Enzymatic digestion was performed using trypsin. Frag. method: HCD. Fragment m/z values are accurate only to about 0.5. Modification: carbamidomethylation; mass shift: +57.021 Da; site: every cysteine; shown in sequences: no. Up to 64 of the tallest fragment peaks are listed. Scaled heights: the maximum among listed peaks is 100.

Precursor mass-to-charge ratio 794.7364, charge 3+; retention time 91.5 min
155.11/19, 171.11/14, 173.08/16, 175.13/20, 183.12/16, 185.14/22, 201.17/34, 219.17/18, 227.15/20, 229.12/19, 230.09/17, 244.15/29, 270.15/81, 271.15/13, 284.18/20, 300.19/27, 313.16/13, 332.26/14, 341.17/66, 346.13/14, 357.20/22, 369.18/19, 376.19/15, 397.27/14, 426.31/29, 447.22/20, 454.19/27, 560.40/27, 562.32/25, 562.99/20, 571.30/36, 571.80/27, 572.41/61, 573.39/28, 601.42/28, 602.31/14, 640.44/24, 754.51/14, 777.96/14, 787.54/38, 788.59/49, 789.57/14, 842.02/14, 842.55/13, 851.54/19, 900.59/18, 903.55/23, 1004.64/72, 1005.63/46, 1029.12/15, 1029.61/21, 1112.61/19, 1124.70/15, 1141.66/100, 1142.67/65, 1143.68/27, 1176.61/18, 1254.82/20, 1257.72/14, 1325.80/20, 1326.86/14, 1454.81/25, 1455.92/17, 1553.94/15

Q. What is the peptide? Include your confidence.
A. LDPGDALFVEAIHTDTDNLGIR
Confidence: almost certain

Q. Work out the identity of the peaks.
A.
* 175.13 = y(1)+
* 201.17 = a(2)+
* 229.12 = b(2)+
* 571.30 = y(10)++
* 572.41 = y(5)+
* 573.39 = y(5)+ isotope
* 788.59 = y(7)+
* 789.57 = y(7)+ isotope
* 842.02 = y(15)-H2O++
* 900.59 = a(9)+
* 903.55 = y(8)+
* 1004.64 = y(9)+
* 1005.63 = y(9)+ isotope
* 1029.12 = y(19)++
* 1124.70 = y(10)-NH3+
* 1141.66 = y(10)+
* 1142.67 = y(10)+ isotope
* 1254.82 = y(11)+
* 1325.80 = y(12)+
* 1326.86 = y(12)+ isotope
* 1454.81 = y(13)+
* 1455.92 = y(13)+ isotope
* 1553.94 = y(14)+

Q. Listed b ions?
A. b2.